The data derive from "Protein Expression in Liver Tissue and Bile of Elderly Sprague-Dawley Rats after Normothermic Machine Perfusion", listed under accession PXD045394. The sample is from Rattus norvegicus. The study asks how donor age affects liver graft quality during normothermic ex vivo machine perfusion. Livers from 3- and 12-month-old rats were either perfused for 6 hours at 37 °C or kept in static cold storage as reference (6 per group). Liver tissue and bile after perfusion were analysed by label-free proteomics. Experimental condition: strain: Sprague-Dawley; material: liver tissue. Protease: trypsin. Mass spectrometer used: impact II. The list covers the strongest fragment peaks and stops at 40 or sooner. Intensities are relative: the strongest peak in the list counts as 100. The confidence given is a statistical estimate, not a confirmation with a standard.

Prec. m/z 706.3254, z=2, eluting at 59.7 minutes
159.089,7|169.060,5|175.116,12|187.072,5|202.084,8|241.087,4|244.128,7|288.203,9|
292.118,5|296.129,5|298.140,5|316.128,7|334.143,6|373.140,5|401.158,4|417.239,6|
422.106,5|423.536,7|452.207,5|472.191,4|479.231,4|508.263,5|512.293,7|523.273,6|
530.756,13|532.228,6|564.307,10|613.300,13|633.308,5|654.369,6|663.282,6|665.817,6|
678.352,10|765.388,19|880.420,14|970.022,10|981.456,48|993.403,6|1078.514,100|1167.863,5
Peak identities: b2-H2O 169.060, y1 175.116, b2 187.072, y2 288.203, b3-H2O 316.128, b3 334.143, y3 417.239, y9-H2O^2 530.756, y4 564.307, y10^2 613.300, y5 678.352, y6 765.388, y7 880.420, y8 981.456, y9 1078.514
Ranked matches:
1) EGFPTDSNFELR, very high, 99%
Formula: C62H90N16O22 | Calculated mass: 1410.6416 Da | Precursor mass error: -3.8 ppm | Cleavages seen: 10 of 11 | Organism: Rattus norvegicus | Neutral mass: 1410.636 Da | Cleavage: one end was not made by the enzyme